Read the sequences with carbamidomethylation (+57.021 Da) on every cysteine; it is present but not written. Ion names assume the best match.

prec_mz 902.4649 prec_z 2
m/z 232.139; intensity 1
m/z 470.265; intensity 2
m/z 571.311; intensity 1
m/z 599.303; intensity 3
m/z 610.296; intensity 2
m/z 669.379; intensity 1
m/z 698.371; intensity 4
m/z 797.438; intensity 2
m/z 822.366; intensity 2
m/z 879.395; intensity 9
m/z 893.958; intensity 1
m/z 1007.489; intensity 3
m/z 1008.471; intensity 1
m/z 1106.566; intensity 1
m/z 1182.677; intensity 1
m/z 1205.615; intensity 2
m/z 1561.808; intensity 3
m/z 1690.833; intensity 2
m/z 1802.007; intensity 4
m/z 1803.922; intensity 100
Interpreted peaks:
y2: 232.139
b4: 470.265
a5: 571.311
b5: 599.303
y6: 610.296
b6: 698.371
b7: 797.438
y8: 822.366
y9: 879.395
precursor-NH3(2+): 893.958
y10: 1007.489
y11: 1106.566
y12: 1205.615
y15: 1561.808
y16: 1690.833
precursor: 1803.922
Call: LEQVEVVKGPDSAYGGR [confident, 99%]
Modifications: none
Formula: C78H126N22O27
Calculated monoisotopic mass: 1802.9163 Da
Bonds covered: 10 of 16
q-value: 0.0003
Taxon: Caulobacter vibrioides
Specificity: one end was not made by the enzyme

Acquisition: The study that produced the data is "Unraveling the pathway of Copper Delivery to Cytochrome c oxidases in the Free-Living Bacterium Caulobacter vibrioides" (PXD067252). Source organism: Caulobacter vibrioides NA1000. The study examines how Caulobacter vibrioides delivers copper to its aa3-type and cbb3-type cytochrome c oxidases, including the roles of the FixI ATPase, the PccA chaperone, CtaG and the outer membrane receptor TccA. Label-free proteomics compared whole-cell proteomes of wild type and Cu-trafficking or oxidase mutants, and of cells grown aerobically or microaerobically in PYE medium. Experimental condition: strain: NA1000; material: whole cells. The digestion used trypsin. MS/MS acquired on timsTOF Pro.